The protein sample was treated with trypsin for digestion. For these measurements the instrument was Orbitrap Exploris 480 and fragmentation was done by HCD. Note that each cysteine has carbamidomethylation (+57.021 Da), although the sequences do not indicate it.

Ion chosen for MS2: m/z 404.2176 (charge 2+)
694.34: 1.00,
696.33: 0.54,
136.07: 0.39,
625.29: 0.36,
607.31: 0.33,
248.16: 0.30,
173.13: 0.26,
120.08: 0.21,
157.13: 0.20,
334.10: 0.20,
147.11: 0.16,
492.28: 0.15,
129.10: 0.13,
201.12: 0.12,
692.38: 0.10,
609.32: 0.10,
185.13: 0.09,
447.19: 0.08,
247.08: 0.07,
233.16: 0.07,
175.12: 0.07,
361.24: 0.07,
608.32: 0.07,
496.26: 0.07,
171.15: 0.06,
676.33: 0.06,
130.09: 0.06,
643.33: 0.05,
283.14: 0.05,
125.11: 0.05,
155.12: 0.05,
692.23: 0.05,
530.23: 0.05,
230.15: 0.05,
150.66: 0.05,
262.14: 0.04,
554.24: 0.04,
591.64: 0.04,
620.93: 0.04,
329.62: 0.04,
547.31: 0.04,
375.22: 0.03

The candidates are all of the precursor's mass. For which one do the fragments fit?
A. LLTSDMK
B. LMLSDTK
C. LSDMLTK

Candidate C: LSDMLTK. A count of matched b and y ions gives 2 for A, 3 for B and 8 for C.

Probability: 0.99
Assigned peaks: y1 = 147.11, y2 = 248.16, y3 = 361.24, y4 = 492.28, y5 = 607.31, y6 = 694.34, b2 = 201.12, b4 = 447.19, y1-H2O = 129.10, y1-NH3 = 130.09, y2-H2O = 230.15, y6-H2O = 676.33, a2 = 173.13, int. DM = 247.08, int. SDM = 334.10